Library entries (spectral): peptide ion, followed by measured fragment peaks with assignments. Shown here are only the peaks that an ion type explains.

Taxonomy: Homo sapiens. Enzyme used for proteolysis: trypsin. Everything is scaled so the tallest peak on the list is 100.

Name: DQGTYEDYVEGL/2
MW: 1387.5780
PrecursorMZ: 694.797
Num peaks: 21
300.15 33 y3-H2O
385.13 14 b4-NH3
402.16 18 b4
408.14 30 internal YED
417.24 32 y4
509.19 18 internal TYED
547.21 29 b5-H2O
565.22 27 b5
676.25 27 b6-H2O
791.28 29 b7-H2O
809.29 100 b7
954.35 32 b8-H2O
955.33 22 b8-NH3
972.36 79 b8
1053.41 41 b9-H2O
1054.40 15 b9-NH3
1071.44 24 b9
1072.44 32 b9 13C
1182.45 25 b10-H2O
1200.47 24 b10
1201.48 26 b10 13C
Match confidence: 90%
Next best: QDGTYEDYVEGL (prob. 5%)

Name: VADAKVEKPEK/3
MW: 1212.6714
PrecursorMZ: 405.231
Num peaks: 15
200.14 17 internal AK
355.20 14 y3-H2O
373.21 100 y3
429.26 10 y7^2+
464.78 18 y8^2+
467.26 19 b5-H2O
484.28 11 y4-NH3
485.27 16 b5
501.30 45 y4
522.29 16 y9^2+
557.81 31 y10^2+
612.33 18 y5-H2O
630.35 42 y5
729.41 93 y6
857.51 23 y7
Match confidence: 99%